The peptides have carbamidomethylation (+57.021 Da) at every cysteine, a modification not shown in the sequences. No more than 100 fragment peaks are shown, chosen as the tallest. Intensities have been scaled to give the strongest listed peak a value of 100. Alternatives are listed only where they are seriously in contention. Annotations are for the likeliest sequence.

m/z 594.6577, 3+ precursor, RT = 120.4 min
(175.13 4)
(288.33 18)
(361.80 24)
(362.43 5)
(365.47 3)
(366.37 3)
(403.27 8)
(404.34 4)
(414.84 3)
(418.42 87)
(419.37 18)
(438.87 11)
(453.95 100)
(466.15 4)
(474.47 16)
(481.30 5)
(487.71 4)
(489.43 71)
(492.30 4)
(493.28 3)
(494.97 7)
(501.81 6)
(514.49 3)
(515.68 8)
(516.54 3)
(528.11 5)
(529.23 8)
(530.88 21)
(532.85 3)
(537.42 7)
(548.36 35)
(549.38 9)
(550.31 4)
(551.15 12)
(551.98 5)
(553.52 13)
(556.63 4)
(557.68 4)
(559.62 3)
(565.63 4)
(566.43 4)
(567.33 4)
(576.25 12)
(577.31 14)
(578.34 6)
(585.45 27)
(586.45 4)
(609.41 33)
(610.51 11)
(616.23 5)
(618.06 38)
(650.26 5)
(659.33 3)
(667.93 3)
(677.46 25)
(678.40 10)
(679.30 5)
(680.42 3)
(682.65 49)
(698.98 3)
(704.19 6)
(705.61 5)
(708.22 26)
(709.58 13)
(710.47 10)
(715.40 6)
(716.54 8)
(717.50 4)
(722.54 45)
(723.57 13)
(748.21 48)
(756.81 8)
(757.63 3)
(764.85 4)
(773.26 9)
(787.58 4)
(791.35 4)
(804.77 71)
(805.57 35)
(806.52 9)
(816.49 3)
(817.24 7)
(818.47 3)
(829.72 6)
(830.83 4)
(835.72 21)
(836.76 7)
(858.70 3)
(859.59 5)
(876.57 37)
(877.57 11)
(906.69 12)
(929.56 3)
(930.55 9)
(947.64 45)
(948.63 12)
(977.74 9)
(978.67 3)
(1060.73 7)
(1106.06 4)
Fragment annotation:
288.33	y2
722.54	y6
361.80	y6++
835.72	y7
418.42	y7++
906.69	y8
453.95	y8++
489.43	y12+++
876.57	b7
438.87	b7++
947.64	b8
474.47	b8++
1060.73	b9
530.88	b9++
748.21	b13++
804.77	b14++
929.56	b8-H2O
930.55	b8-NH3
682.65	b12-H2O++
723.57	y6 isotope
836.76	y7 isotope
877.57	b7 isotope
948.63	b8 isotope
Top hit: M(+15.99)AVDMRRALFSSLLR [30%] / MAVDM(+15.99)RRALFSSLLR [25%]
The fragments leave the site open.

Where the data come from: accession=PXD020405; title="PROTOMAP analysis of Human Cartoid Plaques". The analysed material came from Homo sapiens. The sample: material: carotid atherosclerotic plaque tissue; clinical group: carotid atherosclerosis; method: SDS-PAGE in-gel tryptic digest, label-free LC-MS/MS; fraction: gel band 2. enzyme=trypsin. Peptide fragmentation: CID. Expect fragment mass errors of up to 0.5 m/z.